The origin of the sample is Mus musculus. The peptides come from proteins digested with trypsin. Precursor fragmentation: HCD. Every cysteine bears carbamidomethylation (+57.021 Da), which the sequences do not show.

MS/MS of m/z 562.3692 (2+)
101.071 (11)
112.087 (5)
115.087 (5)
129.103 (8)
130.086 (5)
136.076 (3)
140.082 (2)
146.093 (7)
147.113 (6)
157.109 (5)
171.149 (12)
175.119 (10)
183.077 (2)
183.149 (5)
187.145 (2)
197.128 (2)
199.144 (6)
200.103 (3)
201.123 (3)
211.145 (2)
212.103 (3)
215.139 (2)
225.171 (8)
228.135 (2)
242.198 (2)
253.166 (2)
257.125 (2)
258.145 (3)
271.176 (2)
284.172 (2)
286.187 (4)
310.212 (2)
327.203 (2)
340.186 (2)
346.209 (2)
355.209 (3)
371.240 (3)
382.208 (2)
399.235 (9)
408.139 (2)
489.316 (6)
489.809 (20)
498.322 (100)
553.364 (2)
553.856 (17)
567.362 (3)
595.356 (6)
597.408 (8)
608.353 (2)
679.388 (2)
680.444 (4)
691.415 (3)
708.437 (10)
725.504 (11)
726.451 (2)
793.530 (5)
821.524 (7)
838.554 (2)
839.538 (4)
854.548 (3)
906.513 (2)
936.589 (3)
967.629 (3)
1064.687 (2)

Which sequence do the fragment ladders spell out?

The precursor ion (m/z 562.3692, charge 2+) has a neutral mass of 1122.724 Da.

y series (read from the C-terminus; start 19.018, water plus a proton):
y1 147.113: +128.095 = K
y(n) 725.504: +578.391 = a gap, not read here
y(n) 854.548: +129.044 = E
y(n) 967.629: +113.081 = L/I
MH+ - last y ion: 156.10 = R

We read the b series from the N-terminus, starting from a proton (1.007):
b(n) 399.235: +398.228 = a gap, not read here
b(n) 595.356: +196.121 = a gap, perhaps P + V
b(n) 708.437: +113.081 = L/I
b(n) 821.524: +113.087 = L/I
(MH+ - H2O) less the final b ion: 284.20 = a gap, perhaps K + R

Between the cleavages of b 821.524 and y 147.113, by the precursor mass: 156.10 = R

Reading, N- to C-terminus: RLE(196.121 Da)LLRK (unresolved stretches are given as masses). L = Leu or Ile.

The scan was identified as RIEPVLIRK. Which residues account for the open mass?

Gap 196.121 -> PV (196.121)
Peptide mass: 1122.724 Da (calculated).

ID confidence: 99%
Fragment matches: 553.86 parent-NH3²⁺, 725.50 y6, 708.44 b6, 399.24 b3, 129.10 y1-H2O, 821.52 b7, 595.36 b5, 147.11 y1, 489.32 b8²⁺, 793.53 a7, 130.09 y1-NH3, 112.09 imm(R-NH3), 286.19 y2-NH3, 680.44 a6, 854.55 y7, 967.63 y8, 691.42 b6-NH3, 567.36 a5, 371.24 a3, 346.21 b6-NH3²⁺, 253.17 b2-NH3, 553.36 parent-H2O²⁺, 382.21 b3-NH3, 340.19 internal IEP, 310.21 internal PVL, 242.20 a2